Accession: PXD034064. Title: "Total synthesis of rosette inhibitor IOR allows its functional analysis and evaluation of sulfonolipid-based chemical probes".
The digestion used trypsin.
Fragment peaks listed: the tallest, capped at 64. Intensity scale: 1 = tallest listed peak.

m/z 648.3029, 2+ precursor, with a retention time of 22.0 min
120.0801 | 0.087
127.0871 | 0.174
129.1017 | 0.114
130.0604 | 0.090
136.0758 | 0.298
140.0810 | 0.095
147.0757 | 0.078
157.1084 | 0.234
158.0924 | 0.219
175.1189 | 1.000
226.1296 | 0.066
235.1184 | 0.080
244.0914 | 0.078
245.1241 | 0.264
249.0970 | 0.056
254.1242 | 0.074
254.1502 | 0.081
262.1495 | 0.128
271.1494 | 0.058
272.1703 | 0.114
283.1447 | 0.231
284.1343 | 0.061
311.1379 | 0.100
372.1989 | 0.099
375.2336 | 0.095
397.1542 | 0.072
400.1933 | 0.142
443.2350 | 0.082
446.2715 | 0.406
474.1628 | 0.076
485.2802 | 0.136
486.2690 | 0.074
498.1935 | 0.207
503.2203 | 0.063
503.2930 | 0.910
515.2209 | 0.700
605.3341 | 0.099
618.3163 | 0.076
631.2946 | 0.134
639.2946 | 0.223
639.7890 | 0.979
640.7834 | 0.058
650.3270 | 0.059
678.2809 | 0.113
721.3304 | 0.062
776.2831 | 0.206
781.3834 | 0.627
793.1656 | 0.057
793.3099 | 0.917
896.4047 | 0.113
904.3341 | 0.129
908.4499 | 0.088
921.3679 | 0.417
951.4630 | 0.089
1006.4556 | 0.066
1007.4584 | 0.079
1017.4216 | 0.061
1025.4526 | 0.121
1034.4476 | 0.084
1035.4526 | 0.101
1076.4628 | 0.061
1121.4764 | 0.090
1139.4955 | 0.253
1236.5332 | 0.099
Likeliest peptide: RNEDYDQISR, 99%
PTMs: none
Theoretical neutral mass: 1294.5902 Da
Mass error: +0.8 ppm
Bonds covered: 9 of 9
Neutral mass: 1294.591 Da
Residues the ladder does not order: none
Annotation: Y immonium 136.08 | y1-H2O 157.11 | y1-NH3 158.09 | y1 175.12 | internal-NE 244.09 | y2-NH3 245.12 | b2-NH3 254.12 | y2 262.15 | b2 271.15 | a3 372.20 | y3 375.23 | b6++ 397.15 | b3 400.19 | y4-H2O 485.28 | y4-NH3 486.27 | b4-NH3 498.19 | y4 503.29 | b4 515.22 | y5 618.32 | parent-H2O++ 639.29 | parent-NH3++ 639.79 | b5 678.28 | b6-NH3 776.28 | y6 781.38 | b6 793.31 | y7 896.40 | b7-NH3 904.33 | b7 921.37 | a8 1006.46 | a8 M+1 1007.46 | b8-NH3 1017.42 | y8 1025.45 | b8 1034.45 | b8 M+1 1035.45 | b9 1121.48 | y9 1139.50